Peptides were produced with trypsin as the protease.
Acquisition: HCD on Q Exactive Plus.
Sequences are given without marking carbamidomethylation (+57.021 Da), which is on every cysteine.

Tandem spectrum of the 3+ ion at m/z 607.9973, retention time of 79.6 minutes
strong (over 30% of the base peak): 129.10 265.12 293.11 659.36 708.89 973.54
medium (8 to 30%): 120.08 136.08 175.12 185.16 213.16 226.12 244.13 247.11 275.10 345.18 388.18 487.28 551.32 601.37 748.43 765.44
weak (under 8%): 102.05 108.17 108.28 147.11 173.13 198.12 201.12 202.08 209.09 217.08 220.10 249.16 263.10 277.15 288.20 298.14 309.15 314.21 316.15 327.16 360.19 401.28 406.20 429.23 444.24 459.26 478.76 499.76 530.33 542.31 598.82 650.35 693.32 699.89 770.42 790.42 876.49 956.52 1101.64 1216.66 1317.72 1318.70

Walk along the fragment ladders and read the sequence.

Taking the precursor at m/z 607.9973 with its charge of 3+, we get a neutral mass of 1820.970 Da.

y ladder from the C-terminus, baseline water + proton = 19.018:
y1 175.12: +156.10 = R
y2 288.20: +113.08 = L/I
y3 401.28: +113.08 = L/I
y4 530.33: +129.05 = E
y5 601.37: +71.04 = A
y6 748.43: +147.06 = F
y7 876.49: +128.06 = Q
y8 973.54: +97.05 = P
y9 1101.64: +128.10 = K
y10 1216.66: +115.02 = possibly D
y11 1317.72: +101.06 = T
Remaining mass between the last y ion and MH+: 504.26 = a stretch of undetermined residues

From the N-terminus, the b series, with one proton (1.007) as its origin:
b2 293.11: +292.10 = a gap that may be E + Y (this step gives no order)
b3 406.20: +113.09 = L/I

b 406.20 plus y 1317.72 differs from the neutral mass plus two protons by 99.06 = V

From these steps alone: [292.10 Da]LVT[115.02 Da]KPQFAELLR. L = Leu or Ile.

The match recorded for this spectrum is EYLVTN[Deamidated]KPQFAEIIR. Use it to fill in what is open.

- EY: calculated 292.106, observed 292.10
- N[Deamidated]: calculated 115.027, observed 115.02
Whole peptide: calculated 1820.967 Da, measured 1820.970.

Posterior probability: 0.99
Interpreted peaks:
973.54,y8
265.12,a2
659.36,y11²⁺
708.89,y12²⁺
293.11,b2
551.32,y9²⁺
226.12,int. PQ
765.44,y13²⁺
136.08,Y immonium
244.13,int. N[Deamidated]K
487.28,y8²⁺
388.18,b3-H2O
185.16,int. LV-CO
748.43,y6
120.08,F immonium
175.12,y1
601.37,y5
275.10,b2-H2O
345.18,int. TN[Deamidated]K
213.16,int. LV
876.49,y7
406.20,b3
327.16,int. TN[Deamidated]K-H2O
530.33,y4
650.35,y11-H2O²⁺
699.89,y12-H2O²⁺
401.28,y3
201.12,int. VT
249.16,int. YL-CO
288.20,y2
173.13,int. VT-CO
1317.72,y11
1216.66,y10
102.05,a1
217.08,int. TN[Deamidated]
298.14,int. VTN[Deamidated]-H2O
1101.64,y9
277.15,int. YL
429.23,int. LVTN[Deamidated]
316.15,int. VTN[Deamidated]
444.24,int. VTN[Deamidated]K
956.52,y8-NH3
198.12,int. PQ-CO
478.76,y8-NH3²⁺
314.21,int. LVT